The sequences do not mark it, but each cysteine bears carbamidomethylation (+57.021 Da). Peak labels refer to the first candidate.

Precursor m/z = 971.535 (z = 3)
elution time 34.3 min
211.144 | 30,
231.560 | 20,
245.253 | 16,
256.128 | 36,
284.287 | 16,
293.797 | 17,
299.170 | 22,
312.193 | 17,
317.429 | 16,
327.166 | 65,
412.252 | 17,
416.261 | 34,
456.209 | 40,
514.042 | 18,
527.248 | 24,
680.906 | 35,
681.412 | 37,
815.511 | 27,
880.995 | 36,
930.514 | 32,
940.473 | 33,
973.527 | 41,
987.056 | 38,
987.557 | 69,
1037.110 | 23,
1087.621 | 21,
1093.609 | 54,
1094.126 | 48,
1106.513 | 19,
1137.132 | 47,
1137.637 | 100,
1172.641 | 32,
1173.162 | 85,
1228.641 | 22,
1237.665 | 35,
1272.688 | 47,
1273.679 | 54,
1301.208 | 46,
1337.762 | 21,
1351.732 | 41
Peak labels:
211.144 b2
256.128 int(PTG)
312.193 b3
327.166 int(PTGA)
456.209 int(PTGAE)
527.248 int(PTGAEA)
680.906 y11^2
681.412 y11^2 M+1
815.511 y7
880.995 y15^2
930.514 y16^2
940.473 b10
987.056 y17^2
987.557 y17^2 M+1
1093.609 y19^2
1137.132 y20^2
1137.637 y20^2 M+1
1172.641 y21^2
1228.641 y22-17^2
1237.665 b24-18^2
1272.688 y23^2
1301.208 y24^2
1351.732 y25^2
Sequences that fit: {"IPTGAEASNVLVGEVDFLERPIIAFVR": "90%"}
Mods: none; Molecular formula: C133H214N34O39; Share of listed intensity explained: 66%; Cleavages seen: 11 of 26; Source protein: Sodium bicarbonate cotransporter 3 (SLC4A7, Q9Y6M7); Order taken from the database: I1-P2, A5-E6, N9-V10, G13-D16, F17-R20, P21-R27

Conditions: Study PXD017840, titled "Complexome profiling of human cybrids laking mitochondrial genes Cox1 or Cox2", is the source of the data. The sample comes from Homo sapiens. Conditions of this sample: run type: fraction series; strain: 143B osteosarcoma-derived cybrid; genotype: lacking mitochondrial MT-CO1 (Cox1); extract: blue-native gel slice, in-gel tryptic digest; fraction: 32. Protein cleavage by trypsin. Fragment spectra were generated by HCD and measured on Q Exactive.